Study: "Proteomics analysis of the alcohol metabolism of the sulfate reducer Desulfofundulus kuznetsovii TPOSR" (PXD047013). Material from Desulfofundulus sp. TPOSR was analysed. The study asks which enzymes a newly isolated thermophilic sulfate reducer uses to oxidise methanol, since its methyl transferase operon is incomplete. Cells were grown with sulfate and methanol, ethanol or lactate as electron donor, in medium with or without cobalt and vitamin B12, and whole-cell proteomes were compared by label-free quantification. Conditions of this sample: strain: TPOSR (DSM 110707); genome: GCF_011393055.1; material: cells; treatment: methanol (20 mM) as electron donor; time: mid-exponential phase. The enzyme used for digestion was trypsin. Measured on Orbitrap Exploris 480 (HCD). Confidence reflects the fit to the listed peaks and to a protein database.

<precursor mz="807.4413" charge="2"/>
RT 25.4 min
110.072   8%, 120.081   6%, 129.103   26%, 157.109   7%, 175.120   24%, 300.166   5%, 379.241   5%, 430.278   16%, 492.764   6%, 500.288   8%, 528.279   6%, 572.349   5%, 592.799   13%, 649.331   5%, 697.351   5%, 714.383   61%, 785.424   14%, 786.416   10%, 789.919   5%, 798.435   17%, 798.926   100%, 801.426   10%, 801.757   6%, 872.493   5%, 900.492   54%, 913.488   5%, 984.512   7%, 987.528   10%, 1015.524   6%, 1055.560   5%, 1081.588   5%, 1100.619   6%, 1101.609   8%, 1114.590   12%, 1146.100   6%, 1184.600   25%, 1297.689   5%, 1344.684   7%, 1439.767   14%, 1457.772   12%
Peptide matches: {"RLTEVDQAAAELAAR": 0.98}
Formula: C67H116N22O24
Residues whose order the peaks leave open: T3-E4, Q7-A8
Annotated peaks:
175.120,y1
430.278,y4
900.492,y9
1015.524,y10
1114.590,y11
1344.684,y13
1457.772,y14
500.288,b4
714.383,b6
913.488,b8
984.512,b9
492.764,b9^2+
1055.560,b10
528.279,b10^2+
1184.600,b11
592.799,b11^2+
1297.689,b12
649.331,b12^2+
1439.767,b14
157.109,y1-H2O
300.166,y3-NH3
697.351,b6-NH3
798.435,parent-H2O^2+
798.926,parent-NH3^2+